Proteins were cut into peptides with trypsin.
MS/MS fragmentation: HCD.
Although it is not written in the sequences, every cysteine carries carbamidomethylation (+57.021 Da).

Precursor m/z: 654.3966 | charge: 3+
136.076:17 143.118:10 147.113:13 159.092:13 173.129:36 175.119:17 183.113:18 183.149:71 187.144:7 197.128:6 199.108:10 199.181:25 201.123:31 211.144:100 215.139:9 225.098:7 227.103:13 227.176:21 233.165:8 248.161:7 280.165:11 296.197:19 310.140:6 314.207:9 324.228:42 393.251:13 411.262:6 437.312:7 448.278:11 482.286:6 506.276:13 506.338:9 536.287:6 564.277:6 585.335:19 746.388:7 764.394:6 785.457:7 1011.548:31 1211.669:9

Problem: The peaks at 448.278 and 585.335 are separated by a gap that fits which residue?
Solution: The distance between the peaks is 137.057, which fits the residue mass of histidine (H), 137.059.

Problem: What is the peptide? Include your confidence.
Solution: ISIPLILSLPETVHSLTK (secure, 99%)

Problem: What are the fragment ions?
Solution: 324.228 (internal-IPL); 173.129 (a(2)); 1011.548 (y(9)); 201.123 (b(2)); 296.197 (b(3)-H2O); 585.335 (y(5)); 183.113 (b(2)-H2O); 393.251 (b(4)-H2O); 147.113 (y(1)); 506.276 (y(9)(2+)); 448.278 (y(4)); 1211.669 (y(11)); 314.207 (b(3)); 506.338 (b(5)-H2O); 785.457 (y(7)); 437.312 (internal-IPLI); 248.161 (y(2)); 564.277 (internal-PETVH); 411.262 (b(4))